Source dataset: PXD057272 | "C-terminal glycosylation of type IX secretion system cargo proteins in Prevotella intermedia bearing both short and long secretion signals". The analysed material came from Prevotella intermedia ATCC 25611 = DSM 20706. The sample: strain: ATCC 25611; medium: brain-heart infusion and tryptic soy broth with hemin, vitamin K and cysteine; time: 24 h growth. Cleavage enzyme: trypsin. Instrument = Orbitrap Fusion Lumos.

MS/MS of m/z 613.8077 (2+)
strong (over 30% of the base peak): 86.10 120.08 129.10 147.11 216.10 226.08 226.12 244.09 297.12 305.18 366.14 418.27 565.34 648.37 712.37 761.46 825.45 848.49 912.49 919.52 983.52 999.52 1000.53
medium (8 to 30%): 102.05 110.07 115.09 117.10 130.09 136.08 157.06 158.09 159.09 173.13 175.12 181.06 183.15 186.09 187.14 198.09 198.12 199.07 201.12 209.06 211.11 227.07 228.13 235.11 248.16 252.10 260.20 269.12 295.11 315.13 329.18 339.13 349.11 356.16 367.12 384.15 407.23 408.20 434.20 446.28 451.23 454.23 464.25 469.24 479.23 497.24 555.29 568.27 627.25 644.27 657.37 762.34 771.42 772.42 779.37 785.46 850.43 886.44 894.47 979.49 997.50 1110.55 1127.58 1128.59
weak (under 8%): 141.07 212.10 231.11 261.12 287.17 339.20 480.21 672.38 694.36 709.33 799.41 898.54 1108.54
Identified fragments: b2-H2O (226.08), y6 (712.37), y3 (305.18), y8 (912.49), y5 (565.34), y6-CH4SO (648.37), y7 (825.45), y8-CH4SO (848.49), y1 (147.11), y7-CH4SO (761.46), y9 (983.52), b2 (244.09), y1-H2O (129.10), Imm-L/I (86.10), y4 (418.27), b3-H2O (297.12), Imm-F (120.08), y9-CH4SO (919.52), a2 (216.10), b4-H2O (384.15), a1 (102.05), y1-NH3 (130.09), y2 (248.16), b5-H2O (497.24), internal-SL-CO (173.13), internal-LM(+15.99)F (408.20), internal-NA-CO (158.09), internal-NA (186.09), b2-NH3 (227.07), internal-M(+15.99)F (295.11), b6-H2O (644.27), b3 (315.13), internal-SL (201.12), y8-H2O (894.47), y6-H2O (694.36), internal-LM(+15.99) (261.12), y3-H2O (287.17)
Peptide: ENASLM(+15.99)FLGTK, almost certain, 99%
PTMs: oxidation on M6; Formula: C53H87N13O18S; Mass error: -0.3 ppm; Share of listed intensity explained: 56%; Cleavages seen: 9 of 10; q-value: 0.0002; Protein match: Cell surface protein (CUB97_10955, A0A2M8M4K3); Species: Prevotella intermedia; Observed mass: 1225.601 Da; Peptide ends: one end was not made by the enzyme; Order not fixed by the main ion series: E1-N2